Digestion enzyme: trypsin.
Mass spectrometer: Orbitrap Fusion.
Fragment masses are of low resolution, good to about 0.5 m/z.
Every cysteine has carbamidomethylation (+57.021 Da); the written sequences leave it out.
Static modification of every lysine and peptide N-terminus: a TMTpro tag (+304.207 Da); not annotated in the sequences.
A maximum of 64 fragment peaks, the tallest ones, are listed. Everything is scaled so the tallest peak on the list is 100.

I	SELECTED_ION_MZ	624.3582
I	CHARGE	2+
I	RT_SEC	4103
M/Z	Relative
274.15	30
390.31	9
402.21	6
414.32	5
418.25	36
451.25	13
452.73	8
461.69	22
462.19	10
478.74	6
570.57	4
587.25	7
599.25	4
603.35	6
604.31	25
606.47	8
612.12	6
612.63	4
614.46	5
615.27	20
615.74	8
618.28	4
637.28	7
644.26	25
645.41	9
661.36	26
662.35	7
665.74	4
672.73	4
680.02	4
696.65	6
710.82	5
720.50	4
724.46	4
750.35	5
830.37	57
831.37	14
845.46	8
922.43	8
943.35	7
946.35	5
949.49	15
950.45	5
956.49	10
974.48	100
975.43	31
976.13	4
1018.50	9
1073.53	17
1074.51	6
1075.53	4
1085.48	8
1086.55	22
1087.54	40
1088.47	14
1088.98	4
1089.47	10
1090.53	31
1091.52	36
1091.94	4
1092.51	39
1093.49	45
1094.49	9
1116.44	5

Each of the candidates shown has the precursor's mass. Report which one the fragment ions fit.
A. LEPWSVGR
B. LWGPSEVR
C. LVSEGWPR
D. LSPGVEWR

Final answer: B, LWGPSEVR.

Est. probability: 0.99
Matched peaks:
- 274.15: y(2)
- 587.25: y(5)
- 644.26: y(6)
- 830.37: y(7)
- 418.25: b(1)
- 604.31: b(2)
- 661.36: b(3)
- 845.46: b(5)
- 974.48: b(6)
- 1073.53: b(7)
- 956.49: b(6)-18
- 390.31: a(1)
- 615.27: precursor-18^2
- 645.41: y(6) iso1
- 662.35: b(3) iso1
- 831.37: y(7) iso1
- 975.43: b(6) iso1
- 1074.51: b(7) iso1